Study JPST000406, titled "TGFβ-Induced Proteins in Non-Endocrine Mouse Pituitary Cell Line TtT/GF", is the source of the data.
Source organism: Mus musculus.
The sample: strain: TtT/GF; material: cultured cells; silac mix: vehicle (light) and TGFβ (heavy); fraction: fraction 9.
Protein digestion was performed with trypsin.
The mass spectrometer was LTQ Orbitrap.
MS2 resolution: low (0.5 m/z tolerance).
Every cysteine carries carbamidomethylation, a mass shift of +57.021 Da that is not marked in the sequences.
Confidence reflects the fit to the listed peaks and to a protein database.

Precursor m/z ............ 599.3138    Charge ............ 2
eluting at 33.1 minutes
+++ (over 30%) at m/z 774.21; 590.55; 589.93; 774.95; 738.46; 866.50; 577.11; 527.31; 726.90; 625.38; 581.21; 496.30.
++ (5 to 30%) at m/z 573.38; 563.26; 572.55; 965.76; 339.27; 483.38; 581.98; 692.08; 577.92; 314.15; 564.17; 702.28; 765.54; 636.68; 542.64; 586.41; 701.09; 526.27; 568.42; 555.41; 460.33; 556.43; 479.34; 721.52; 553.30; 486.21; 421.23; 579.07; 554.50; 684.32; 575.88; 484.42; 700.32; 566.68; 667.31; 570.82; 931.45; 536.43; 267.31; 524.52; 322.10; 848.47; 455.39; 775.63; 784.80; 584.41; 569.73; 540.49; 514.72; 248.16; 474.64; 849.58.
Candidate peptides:
#1 MTVQLETQNK[Label:13C(6)] (99%)
Mods: a heavy SILAC label on K10 | Chemical formula: C43[13C]6H86N14O18S | Monoisotopic mass: 1196.6167 Da | Precursor mass error: -3.0 ppm | Intensity explained: 32% | Protein: Biliverdin reductase A (Blvra, Q9CY64) | Location: 200-209 | Taxon: Mus musculus | Stretches of unproven order: M1-T2, T7-Q8, N9-K10
Peak labels:
590.55 → parent-H2O²⁺
738.46 → y6
866.50 → y7
625.38 → y5
496.30 → y4
573.38 → b5
483.38 → y8²⁺
314.15 → b3-H2O
702.28 → b6
555.41 → b5-H2O
460.33 → b4
479.34 → y4-NH3
684.32 → b6-H2O
931.45 → b8
267.31 → y2
848.47 → y7-H2O